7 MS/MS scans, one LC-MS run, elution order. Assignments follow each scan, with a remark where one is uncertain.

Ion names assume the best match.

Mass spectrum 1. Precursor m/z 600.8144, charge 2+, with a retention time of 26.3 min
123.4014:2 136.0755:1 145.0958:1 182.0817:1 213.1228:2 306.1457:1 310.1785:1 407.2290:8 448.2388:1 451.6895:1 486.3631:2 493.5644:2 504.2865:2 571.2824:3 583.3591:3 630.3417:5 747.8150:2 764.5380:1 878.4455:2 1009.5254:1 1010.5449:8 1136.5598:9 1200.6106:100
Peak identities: -
Rank 1: no peptide assigned

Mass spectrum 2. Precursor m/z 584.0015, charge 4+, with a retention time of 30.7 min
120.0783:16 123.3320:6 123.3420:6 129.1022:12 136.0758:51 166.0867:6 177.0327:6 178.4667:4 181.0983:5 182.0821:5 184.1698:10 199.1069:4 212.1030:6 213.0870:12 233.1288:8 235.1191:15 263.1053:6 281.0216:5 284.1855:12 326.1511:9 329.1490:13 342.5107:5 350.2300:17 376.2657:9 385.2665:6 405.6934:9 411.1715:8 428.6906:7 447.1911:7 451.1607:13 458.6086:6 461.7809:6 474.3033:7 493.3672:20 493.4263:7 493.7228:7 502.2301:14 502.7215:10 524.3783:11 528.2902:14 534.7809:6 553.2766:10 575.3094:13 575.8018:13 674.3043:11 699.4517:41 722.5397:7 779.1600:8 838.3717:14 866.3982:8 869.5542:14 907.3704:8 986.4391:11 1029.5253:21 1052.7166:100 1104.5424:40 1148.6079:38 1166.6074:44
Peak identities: -
Rank 1: no peptide assigned

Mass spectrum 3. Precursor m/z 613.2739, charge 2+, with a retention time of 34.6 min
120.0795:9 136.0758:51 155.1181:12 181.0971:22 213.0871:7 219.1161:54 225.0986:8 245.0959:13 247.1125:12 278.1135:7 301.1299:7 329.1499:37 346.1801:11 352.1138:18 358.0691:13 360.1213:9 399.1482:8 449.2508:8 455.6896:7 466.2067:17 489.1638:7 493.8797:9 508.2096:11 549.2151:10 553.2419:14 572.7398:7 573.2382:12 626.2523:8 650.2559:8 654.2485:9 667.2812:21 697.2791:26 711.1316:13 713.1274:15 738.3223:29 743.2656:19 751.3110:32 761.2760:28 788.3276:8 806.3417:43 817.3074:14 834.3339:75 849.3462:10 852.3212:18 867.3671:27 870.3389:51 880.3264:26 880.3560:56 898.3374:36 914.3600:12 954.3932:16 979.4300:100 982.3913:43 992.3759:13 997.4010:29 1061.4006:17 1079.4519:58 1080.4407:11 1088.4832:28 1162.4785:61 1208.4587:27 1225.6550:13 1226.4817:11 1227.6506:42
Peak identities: -
Rank 1: unidentified
Several fragments fit a peptide of similar m/z: M[Oxidation]PDEANSHYF, 2+, precursor 613.75. Ions: 245.0959 b2, 329.1499 y2, 360.1213 b3, 466.2067 y3, 489.1638 b4, 553.2419 y4, 667.2812 y5, 738.3223 y6, 761.2760 b7, 867.3671 y7, 898.3374 b8, 982.3913 y8, 1061.4006 b9

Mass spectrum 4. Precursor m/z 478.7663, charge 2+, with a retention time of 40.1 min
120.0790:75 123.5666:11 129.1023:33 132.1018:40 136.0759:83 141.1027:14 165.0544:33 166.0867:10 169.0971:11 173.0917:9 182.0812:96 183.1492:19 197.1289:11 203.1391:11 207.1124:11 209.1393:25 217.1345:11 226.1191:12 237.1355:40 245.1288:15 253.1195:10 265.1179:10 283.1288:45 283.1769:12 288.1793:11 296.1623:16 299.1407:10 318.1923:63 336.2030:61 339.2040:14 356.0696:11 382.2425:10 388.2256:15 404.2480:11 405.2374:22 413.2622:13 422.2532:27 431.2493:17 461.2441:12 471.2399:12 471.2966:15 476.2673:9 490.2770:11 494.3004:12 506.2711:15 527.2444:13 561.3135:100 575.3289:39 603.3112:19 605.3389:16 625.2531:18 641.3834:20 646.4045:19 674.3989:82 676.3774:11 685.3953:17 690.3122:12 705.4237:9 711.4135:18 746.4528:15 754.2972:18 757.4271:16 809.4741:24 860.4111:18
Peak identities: 561.3135 b6, 182.0812 y1, 136.0759 imm(Y), 674.3989 b7, 318.1923 b3-H2O, 336.2030 b3, 283.1288 y2, 237.1355 b2, 209.1393 a2, 646.4045 a7, 603.3112 y6-H2O, 388.2256 b8²⁺, 339.2040 PAGL internal, 141.1027 PA-CO internal, 226.1191 PAG internal, 217.1345 b4²⁺, 197.1289 VP internal, 169.0971 PA internal, 265.1179 y2-H2O
Rank 1: HVVPAGLTY, 90%
Cleavages seen: 6 of 8

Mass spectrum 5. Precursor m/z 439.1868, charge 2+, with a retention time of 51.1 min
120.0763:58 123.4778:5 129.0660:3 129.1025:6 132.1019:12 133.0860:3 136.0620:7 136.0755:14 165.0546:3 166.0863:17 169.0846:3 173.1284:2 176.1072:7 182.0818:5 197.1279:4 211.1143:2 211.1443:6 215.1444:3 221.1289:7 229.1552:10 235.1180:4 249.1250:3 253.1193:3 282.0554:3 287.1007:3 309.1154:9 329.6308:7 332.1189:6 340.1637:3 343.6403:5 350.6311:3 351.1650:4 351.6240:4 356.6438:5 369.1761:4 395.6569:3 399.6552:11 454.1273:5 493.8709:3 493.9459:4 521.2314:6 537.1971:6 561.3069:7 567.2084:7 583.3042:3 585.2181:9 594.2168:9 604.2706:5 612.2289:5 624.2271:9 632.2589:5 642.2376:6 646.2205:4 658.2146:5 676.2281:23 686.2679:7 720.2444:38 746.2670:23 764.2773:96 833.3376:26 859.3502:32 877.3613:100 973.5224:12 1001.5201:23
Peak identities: -
Rank 1: no peptide assigned

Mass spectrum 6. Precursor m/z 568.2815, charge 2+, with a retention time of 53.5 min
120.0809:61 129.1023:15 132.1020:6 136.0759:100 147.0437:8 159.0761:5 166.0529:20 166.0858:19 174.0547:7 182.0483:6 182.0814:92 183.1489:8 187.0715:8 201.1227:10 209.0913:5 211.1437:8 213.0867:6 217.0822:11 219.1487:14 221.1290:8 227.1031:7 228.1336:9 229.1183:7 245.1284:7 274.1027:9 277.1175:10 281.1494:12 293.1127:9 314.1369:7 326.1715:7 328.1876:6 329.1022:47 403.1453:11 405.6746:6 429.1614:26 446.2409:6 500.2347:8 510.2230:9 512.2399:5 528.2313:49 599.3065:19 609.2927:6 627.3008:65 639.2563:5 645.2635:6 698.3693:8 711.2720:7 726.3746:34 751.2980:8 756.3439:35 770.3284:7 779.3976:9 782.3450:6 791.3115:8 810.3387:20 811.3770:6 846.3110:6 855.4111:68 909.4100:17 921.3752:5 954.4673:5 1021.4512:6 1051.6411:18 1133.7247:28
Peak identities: 136.0759 imm(Y), 182.0814 y1, 855.4111 b8, 627.3008 b6, 528.2313 b5, 726.3746 b7, 429.1614 PESD internal, 599.3065 a6, 281.1494 y2, 217.0822 ES internal, 201.1227 VE-CO internal, 510.2230 b5-H2O, 500.2347 a5, 698.3693 a7, 227.1031 PE internal, 326.1715 b3, 314.1369 PES internal, 229.1183 VE internal, 328.1876 VVE internal, 609.2927 b6-H2O, 209.0913 PE-H2O internal
Rank 1: VPESDVVEVY, 95%
Cleavages seen: 6 of 9

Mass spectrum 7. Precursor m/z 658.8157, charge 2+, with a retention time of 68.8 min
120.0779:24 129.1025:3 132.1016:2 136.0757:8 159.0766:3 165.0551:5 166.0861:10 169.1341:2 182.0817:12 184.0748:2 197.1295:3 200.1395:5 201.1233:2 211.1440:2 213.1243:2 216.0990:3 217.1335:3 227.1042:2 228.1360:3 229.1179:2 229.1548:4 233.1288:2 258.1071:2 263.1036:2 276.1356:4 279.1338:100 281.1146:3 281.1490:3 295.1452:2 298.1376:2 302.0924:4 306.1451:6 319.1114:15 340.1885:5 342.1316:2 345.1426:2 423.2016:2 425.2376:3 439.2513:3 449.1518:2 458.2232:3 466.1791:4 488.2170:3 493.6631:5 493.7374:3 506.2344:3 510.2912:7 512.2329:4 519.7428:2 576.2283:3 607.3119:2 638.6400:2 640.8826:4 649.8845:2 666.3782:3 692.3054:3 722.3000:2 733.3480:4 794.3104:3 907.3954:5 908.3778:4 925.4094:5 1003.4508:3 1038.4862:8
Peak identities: 279.1338 y2, 182.0817 y1, 136.0757 imm(Y), 1038.4862 b9, 306.1451 b3, 907.3954 b8-H2O, 200.1395 NI-CO internal, 925.4094 b8, 908.3778 b8-NH3, 276.1356 FQ internal, 228.1360 NI internal, 458.2232 ETNI internal, 159.0766 b2, 692.3054 b6-H2O, 216.0990 TN internal, 258.1071 QE internal, 423.2016 FFQ internal, 607.3119 y5, 295.1452 FF internal, 345.1426 ETN internal, 211.1440 IP internal
Rank 1: SAFFQETNIPY, 95%
Cleavages seen: 6 of 10

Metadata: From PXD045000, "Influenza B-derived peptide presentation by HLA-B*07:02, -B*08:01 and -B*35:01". Sample species: Homo sapiens. The study identifies influenza B virus peptides presented by HLA-B*07:02, -B*08:01 and -B*35:01, using C1R B-lymphoblastoid cells transfected with each allele, infected with influenza B or left uninfected, and profiling HLA class I immunopeptidomes. This deposit holds the uninfected C1R.B*07:02 and C1R.B*35:01 samples, each split into 9 peptide fraction pools. Recorded for this sample: strain: C1R.B*35:01; material: B-lymphoblastoid cells; genotype: transfected with HLA-B*35:01; treatment: uninfected; extract: HLA class I peptides immunopurified with W6/32 antibody; fraction: pool 6. A protease was not used on the sample before the peptides were measured. The instrument was Q Exactive.